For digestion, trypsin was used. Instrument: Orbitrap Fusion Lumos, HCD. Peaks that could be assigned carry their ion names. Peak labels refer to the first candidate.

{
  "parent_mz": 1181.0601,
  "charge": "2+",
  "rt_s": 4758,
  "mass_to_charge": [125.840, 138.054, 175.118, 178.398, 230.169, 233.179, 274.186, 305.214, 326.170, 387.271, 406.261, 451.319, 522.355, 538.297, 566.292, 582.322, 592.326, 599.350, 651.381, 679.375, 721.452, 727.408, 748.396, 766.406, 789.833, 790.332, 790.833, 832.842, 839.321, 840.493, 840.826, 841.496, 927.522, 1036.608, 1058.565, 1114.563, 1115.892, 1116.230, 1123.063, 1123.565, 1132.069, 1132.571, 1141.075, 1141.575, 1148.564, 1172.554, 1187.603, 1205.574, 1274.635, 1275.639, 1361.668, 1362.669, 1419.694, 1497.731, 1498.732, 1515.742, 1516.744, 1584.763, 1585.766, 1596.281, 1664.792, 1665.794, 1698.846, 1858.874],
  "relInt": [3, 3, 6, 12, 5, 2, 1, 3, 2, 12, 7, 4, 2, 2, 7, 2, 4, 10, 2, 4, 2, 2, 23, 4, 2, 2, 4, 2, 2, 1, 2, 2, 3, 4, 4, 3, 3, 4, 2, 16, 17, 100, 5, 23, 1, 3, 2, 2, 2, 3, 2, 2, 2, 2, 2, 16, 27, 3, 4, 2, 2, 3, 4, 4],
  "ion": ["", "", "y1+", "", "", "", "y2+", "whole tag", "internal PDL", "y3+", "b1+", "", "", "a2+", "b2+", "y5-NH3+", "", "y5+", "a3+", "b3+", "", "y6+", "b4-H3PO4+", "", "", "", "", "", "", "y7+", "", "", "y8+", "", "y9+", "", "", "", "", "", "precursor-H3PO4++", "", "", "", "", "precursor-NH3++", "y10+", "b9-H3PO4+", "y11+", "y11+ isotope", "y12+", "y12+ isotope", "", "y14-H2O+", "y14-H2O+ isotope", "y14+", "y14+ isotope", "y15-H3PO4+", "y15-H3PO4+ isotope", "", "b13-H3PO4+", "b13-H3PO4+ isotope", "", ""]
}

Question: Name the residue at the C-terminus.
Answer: R, that is, arginine.

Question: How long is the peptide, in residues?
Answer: The peptide is 18 residues long.

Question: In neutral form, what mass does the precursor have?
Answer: 2360.106 Da, the result of (m/z minus 1.00728) times 2.

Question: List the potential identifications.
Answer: [TMTpro]-TC[Carbamidomethyl]LS[Phospho]PGSSEMSLQPDLVR
Conf.: 98%
Also possible: none

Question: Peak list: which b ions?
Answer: b1, b2 and b3.

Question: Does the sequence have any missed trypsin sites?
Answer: None were missed.

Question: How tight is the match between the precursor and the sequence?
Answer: Calc. m/z 1181.0612, error -0.9 ppm.